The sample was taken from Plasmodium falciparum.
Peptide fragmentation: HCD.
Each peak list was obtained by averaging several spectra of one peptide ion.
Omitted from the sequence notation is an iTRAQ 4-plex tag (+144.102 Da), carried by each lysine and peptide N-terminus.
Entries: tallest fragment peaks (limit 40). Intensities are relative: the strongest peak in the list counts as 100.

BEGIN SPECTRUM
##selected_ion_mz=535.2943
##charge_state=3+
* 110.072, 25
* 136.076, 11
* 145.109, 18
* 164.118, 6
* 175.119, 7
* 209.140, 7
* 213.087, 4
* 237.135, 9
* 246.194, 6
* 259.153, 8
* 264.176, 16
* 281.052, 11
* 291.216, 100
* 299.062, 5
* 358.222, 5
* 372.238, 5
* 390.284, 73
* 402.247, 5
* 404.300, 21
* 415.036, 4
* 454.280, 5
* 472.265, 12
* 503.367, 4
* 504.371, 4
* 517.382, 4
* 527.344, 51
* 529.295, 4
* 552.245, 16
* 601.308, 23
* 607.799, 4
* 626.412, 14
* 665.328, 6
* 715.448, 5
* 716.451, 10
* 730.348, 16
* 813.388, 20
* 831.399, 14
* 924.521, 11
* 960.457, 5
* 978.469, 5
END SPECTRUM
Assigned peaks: imm H 110.072; intact tag 145.109; internal VH-CO 209.140; internal VH 237.135; b1+ 259.153; y3++ 264.176; y1+ 291.216; b2+ 358.222; y2+ 390.284; b3+ 472.265; y3+ 527.344; p-H2O+++ 529.295; b4+ 601.308; b9++ 607.799; y4+ 626.412; b5+ 730.348; b6-H2O+ 813.388; b6+ 831.399; b7-H2O+ 960.457; b7+ 978.469
Suggested sequence: NVNEETFVHVK (99%)
PTMs: only the fixed ones
Theoretical neutral mass: 1602.8609 Da
Bonds covered: 10 of 10